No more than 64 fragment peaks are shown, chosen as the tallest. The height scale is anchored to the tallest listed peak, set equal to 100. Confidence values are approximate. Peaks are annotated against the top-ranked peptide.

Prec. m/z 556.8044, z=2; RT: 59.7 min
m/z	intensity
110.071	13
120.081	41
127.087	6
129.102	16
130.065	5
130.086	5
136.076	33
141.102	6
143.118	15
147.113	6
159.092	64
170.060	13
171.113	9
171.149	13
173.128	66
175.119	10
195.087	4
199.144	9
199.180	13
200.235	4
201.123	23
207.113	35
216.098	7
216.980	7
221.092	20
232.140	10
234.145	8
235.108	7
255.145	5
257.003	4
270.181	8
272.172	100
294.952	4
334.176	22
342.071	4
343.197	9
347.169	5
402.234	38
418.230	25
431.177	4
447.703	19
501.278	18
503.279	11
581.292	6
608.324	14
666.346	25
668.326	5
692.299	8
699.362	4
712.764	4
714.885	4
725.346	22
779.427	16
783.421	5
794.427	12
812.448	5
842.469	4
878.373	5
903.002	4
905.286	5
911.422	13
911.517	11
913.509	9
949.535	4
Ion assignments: y4 (402.234); immonium Y (136.076); y6 (666.346); b3 (334.176); b2 (221.092); y7 (779.427); y1-H2O (129.102); y5 (503.279); y2 (234.145); y1 (147.113); y1-NH3 (130.086); y9 (949.535)
Candidate peptides: {"YGLIYTPASK": "99%"}
Elemental formula: C53H81N11O15
Precursor error: +2.6 ppm
Explained intensity: 22%
Bonds covered: 8 of 9
Protein match: Ribokinase (A0A0F7SUF5)
Protein positions: 284-293
Observed mass: 1111.594 Da
Order taken from the database: P7-A8

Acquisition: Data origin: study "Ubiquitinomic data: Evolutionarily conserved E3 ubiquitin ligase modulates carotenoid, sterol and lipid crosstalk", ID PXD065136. The analysed material came from Phaffia rhodozyma. The sample: strain: CBS 6938; genotype: wild type; material: cells; time: 12 h culture; extract: K-ε-GG ubiquitin remnant peptide enrichment. Digestion was done with trypsin. The instrument in this experiment was Q Exactive HF-X; ions were fragmented by HCD.